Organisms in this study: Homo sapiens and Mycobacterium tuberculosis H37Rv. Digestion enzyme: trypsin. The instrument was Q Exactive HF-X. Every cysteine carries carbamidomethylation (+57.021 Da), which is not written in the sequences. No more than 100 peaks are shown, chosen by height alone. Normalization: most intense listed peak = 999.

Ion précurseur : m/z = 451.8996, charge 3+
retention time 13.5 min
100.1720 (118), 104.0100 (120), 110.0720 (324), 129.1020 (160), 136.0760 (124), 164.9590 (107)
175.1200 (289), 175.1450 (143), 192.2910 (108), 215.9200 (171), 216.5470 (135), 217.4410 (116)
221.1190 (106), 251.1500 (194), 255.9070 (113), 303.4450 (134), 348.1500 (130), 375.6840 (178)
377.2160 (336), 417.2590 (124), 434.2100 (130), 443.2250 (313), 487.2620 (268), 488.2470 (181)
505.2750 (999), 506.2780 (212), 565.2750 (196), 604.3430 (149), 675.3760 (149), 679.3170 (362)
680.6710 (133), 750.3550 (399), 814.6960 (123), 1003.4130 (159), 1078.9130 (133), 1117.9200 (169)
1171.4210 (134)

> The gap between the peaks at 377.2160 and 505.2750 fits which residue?
The separation is 128.0590, consistent with glutamine (Q) at residue mass 128.0586.

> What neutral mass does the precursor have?
Using (m/z − 1.00728) × 3, the mass is 1352.677 Da.

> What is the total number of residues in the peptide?
12 residues in total.

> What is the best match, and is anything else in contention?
{"IHDQANAVQTTR": "almost certain, 99%"}

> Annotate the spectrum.
505.2750: y4
750.3550: b7
679.3170: b6
377.2160: y3
110.0720: H immonium
175.1200: y1
487.2620: y4-18
506.2780: y4 13C
565.2750: b5
251.1500: b2
488.2470: y4-17
375.6840: b7(2+)
675.3760: y6
604.3430: y5

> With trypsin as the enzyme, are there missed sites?
There are none.

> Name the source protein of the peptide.
ESX-1 secretion-associated protein EspA (espA, P9WJE1, Mycobacterium tuberculosis), residues 88 to 99.